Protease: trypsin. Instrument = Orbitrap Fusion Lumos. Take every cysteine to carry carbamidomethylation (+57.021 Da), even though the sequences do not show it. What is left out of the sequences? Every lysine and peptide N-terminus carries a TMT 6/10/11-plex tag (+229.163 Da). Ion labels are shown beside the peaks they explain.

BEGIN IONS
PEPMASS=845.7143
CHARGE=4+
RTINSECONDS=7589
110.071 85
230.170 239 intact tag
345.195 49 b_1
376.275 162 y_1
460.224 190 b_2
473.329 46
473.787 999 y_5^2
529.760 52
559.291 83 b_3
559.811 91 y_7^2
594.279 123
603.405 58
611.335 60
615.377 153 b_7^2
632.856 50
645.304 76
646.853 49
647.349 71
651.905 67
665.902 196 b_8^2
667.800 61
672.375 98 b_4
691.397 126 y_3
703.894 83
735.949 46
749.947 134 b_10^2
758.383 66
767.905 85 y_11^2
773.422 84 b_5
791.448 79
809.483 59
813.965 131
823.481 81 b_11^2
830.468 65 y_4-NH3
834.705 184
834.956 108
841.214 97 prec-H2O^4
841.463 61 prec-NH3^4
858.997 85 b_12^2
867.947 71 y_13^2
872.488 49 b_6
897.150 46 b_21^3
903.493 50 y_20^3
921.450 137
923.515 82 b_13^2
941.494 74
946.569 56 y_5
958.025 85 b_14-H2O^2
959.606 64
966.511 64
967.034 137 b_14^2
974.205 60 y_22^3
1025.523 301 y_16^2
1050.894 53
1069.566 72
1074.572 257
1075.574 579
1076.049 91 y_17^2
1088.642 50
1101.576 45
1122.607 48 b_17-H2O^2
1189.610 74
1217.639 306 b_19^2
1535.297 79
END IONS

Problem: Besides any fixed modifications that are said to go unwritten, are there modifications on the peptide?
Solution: No, none to report.

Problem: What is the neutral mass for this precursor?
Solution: 3378.828 Da, where the mass equals 4 times (m/z − 1.00728).

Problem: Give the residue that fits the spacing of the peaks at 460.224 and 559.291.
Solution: Gap 99.067: valine (V), residue mass 99.068.

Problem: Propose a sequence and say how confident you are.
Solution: DDVITVKTPAFAESVTEGDVRWEK
Conf.: 99%

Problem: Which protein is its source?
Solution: Dihydrolipoyllysine-residue succinyltransferase component of 2-oxoglutarate dehydrogenase complex, mitochondrial (DLST, A0ABI8ACZ6), residues 73 to 96.

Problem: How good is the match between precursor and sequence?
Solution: Computed m/z 845.7143, giving 0.0 ppm error.

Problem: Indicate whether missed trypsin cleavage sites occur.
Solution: No cut occurred after K7 and R21, so the count is 2.

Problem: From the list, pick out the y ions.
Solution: y1, y3, y5, y7, y11, y13, y16, y17, y20 and y22.